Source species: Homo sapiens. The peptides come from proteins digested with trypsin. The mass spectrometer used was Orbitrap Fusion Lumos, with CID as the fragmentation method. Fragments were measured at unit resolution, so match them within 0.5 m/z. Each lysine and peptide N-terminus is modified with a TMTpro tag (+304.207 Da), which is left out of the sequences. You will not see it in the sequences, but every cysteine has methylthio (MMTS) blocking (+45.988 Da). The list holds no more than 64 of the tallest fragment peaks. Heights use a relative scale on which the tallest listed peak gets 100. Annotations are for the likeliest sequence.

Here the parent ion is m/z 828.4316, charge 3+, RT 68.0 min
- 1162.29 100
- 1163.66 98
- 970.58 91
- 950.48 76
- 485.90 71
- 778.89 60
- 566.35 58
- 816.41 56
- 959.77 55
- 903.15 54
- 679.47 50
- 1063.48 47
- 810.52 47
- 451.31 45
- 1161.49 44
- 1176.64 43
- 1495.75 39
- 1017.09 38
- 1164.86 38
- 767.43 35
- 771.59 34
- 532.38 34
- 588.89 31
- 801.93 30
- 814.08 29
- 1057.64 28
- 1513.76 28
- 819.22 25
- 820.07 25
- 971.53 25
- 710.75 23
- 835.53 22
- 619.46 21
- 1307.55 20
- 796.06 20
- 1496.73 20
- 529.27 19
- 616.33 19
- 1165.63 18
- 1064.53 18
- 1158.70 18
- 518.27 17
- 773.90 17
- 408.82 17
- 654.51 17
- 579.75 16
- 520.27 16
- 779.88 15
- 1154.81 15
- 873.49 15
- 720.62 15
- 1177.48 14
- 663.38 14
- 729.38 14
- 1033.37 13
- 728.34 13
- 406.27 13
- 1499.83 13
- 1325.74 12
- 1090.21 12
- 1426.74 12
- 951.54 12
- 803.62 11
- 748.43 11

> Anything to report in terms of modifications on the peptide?
No, nothing to report.

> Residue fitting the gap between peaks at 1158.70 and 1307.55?
A residue mass of 149.00, that of cysteine (C) with methylthio (MMTS) blocking, matches the observed gap of 148.85.

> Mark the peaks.
y6+ 970.58 | b6+ 950.48 | y6++ 485.90 | y2+ 566.35 | y4+ 816.41 | b15++ 959.77 | b14++ 903.15 | y3+ 679.47 | b7+ 1063.48 | y1+ 451.31 | b8+ 1176.64 | b11-H2O+ 1495.75 | b16++ 1017.09 | y11++ 767.43 | b8++ or y13+++ 588.89 | y7+ 1057.64 | b11+ 1513.76 | y6+ 13C 971.53 | y10++ 710.75 | b5+ 835.53 | b3+ 619.46 | y9+ 1307.55 | b11-H2O+ 13C 1496.73 | y7++ 529.27 | b7+ 13C 1064.53 | y8+ 1158.70 | y4++ 408.82 | y9++ or b9-H2O++ 654.51 | y8++ or b8-H2O++ 579.75 | b2+ 520.27 | y5+ 873.49 | b8+ 13C 1177.48 | b9++ 663.38 | y16++ 1033.37 | b9+ 1325.74 | b10+ 1426.74 | b6+ 13C 951.54 | b11-H2O++ 748.43

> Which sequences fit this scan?
NTVTDDILCTSPGHLDK
Probability correct: 0.99

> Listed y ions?
y1, y2, y3, y4, y5, y6, y7, y8, y9, y10, y11 and y16.